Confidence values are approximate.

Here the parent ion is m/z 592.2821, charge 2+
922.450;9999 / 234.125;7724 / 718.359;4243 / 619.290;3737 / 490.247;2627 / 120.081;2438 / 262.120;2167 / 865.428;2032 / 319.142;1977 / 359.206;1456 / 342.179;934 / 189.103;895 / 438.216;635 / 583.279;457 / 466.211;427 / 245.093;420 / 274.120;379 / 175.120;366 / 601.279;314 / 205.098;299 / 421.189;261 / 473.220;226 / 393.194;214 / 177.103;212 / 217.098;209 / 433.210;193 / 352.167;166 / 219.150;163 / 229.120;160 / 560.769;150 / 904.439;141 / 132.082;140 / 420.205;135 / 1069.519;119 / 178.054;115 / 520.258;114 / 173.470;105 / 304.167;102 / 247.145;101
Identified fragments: y1 +R = 175.120 | y3 +PS = 359.206 | y4 +M = 490.247 | y5 +E = 619.290 | y6 +V = 718.359 | y7 +F = 865.428 | y8 +G = 922.450 | y9 +F = 1069.519 | b2 +[+57.0215]-GF = 262.120 | b3 +G = 319.142 | b4 +F = 466.211 | y3-NH3 = 342.179 | y4-NH3 = 473.220 | y5-H2O = 601.279 | y8-H2O = 904.439 | a2 = 234.125 | a4 = 438.216 | precursor-H2O^2+ = 583.279 | internal-FG-CO = 177.103 | internal-FG = 205.098 | internal-FV-CO = 219.150 | internal-VE = 229.120 | internal-FV = 247.145 | internal-GFV = 304.167 | internal-FGF = 352.167 | internal-GFVE = 433.210 | Imm-F = 120.081
Assignment: [+57.0215]-GFGFVEMPSR (medium)
Neutral mass: 1182.550 Da

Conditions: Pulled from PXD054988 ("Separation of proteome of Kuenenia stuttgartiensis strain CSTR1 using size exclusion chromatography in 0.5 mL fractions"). The sample was obtained from Candidatus Kuenenia stuttgartensis. Cell extract of the anammox bacterium Kuenenia stuttgartiensis strain CSTR1 was separated by size exclusion chromatography into 0.5 mL fractions. Each fraction and the crude extract were analysed by shotgun proteomics to map protein elution profiles. Experimental condition: run type: fraction series; strain: CSTR1; material: cell extract; extract: size exclusion fraction F4 (0.5 mL); fraction: F4. The enzyme used for digestion was trypsin. The fragmentation method was HCD, and the measurements were made on Orbitrap Fusion.